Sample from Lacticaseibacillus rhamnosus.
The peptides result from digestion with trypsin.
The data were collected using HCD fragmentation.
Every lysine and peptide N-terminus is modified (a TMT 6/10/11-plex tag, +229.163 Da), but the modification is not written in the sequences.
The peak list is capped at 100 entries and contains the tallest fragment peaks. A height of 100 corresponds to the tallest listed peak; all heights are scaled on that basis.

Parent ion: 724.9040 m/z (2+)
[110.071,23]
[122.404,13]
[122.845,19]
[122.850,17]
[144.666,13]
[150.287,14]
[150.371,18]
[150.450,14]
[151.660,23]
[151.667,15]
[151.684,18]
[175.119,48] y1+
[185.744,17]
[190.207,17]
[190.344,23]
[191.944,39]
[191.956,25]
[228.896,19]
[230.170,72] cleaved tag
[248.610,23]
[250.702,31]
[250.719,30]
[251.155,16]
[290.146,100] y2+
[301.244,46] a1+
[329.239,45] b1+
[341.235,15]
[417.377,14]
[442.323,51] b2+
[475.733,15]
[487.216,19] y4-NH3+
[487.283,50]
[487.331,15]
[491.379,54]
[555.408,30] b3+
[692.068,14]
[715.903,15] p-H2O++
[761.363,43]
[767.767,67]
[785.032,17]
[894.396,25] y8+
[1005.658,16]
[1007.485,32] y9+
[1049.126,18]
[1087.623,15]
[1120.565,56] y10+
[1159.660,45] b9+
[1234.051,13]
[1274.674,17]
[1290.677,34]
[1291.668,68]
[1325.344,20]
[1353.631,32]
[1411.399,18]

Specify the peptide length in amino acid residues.
The peptide has 11 residues.

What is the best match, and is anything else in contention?
VILMTSAVDDR
Confidence in the match: 0.99
Not ruled out: nothing close